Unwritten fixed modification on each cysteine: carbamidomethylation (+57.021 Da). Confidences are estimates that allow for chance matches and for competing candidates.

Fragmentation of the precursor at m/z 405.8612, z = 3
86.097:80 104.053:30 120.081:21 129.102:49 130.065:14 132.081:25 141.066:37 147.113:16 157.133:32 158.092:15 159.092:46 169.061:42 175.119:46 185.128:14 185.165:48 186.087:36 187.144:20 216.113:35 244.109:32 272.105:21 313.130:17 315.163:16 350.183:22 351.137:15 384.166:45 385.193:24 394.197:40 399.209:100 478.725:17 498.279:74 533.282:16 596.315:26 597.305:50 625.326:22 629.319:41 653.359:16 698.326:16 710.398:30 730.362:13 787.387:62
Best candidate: ANGWGTMVSHR [99%]
Modified residues: none | Formula: C51H78N18O15S | Calculated mass: 1214.5615 Da | Precursor error: +0.2 ppm | Bond coverage: 7 of 10 | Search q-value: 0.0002 | Organism: Psylliodes chrysocephalus | Observed mass: 1214.562 Da
Ion assignments:
86.097 80 none
104.053 30 immonium M
120.081 21 none
129.102 49 none
130.065 14 none
132.081 25 none
141.066 37 none
147.113 16 none
157.133 32 none
158.092 15 a2
159.092 46 immonium W
169.061 42 b2-NH3
175.119 46 y1
185.128 14 none
185.165 48 none
186.087 36 b2
187.144 20 none
216.113 35 GW-CO internal
244.109 32 GW internal
272.105 21 none
313.130 17 none
315.163 16 y5^2+
350.183 22 none
351.137 15 none
384.166 45 none
385.193 24 y7-H2O^2+
394.197 40 y7^2+
399.209 100 y3
478.725 17 y8-NH3^2+
498.279 74 y4
533.282 16 none
596.315 26 none
597.305 50 none
625.326 22 none
629.319 41 y5
653.359 16 none
698.326 16 none
710.398 30 none
730.362 13 y6
787.387 62 y7

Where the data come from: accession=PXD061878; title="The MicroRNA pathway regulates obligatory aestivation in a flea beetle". Organism: Psylliodes chrysocephalus. Experimental condition: material: whole body, adult females (pool of 4). Protein digestion was performed with trypsin. Note that the data were acquired on Q Exactive with HCD fragmentation.